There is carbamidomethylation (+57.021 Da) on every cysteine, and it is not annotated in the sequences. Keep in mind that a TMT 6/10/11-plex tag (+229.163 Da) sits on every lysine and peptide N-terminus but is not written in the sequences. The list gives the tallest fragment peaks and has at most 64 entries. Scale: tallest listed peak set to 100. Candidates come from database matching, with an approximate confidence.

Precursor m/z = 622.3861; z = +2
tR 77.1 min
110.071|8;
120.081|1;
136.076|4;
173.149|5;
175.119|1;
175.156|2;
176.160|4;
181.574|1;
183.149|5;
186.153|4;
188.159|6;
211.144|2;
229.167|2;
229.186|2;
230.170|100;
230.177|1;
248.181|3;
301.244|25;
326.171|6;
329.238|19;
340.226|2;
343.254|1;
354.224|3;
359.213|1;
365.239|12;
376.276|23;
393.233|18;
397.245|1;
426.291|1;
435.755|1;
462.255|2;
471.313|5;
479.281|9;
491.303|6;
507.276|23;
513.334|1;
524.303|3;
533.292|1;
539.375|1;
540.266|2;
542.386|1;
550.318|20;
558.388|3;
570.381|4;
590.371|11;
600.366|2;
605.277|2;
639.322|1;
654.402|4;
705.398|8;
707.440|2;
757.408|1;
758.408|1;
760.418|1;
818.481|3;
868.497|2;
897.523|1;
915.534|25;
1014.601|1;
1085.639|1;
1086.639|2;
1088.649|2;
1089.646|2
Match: VPIDVDK
Probability: 99%
Chemical formula: C51[13C]8H100N10[15N]2O16 | Precursor error: -1.0 ppm | Share of listed intensity explained: 57% | Backbone bonds with an ion: 6 of 6 | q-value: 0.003 | Measured neutral mass: 1242.758 Da | Cleavage: one end was not made by the enzyme
Marked peaks: tag ion = 230.170 | a1 = 301.244 | internal PID = 326.171 | b1 = 329.238 | y1 = 376.276 | b2 = 426.291 | y2 = 491.303 | b3 = 539.375 | internal PIDVD = 540.266 | y3 = 590.371 | b4 = 654.402 | y4 = 705.398 | y5 = 818.481 | b6 = 868.497 | y6-H2O = 897.523 | y6 = 915.534

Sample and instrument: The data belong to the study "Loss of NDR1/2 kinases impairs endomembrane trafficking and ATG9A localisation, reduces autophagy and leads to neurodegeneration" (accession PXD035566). Material from Mus musculus was analysed. Sample details: strain: C57BL/6J background; material: hippocampus; time: postnatal day 20; extract: total proteome (phospho-enrichment flow-through), high-pH reversed-phase fraction; tmt mix: 5 control and 5 Ndr1/2 double knockout hippocampi; fraction: high-pH fraction 4. Peptides were generated by digestion with trypsin. Peptides were fragmented with HCD and the spectra were recorded on Orbitrap Eclipse.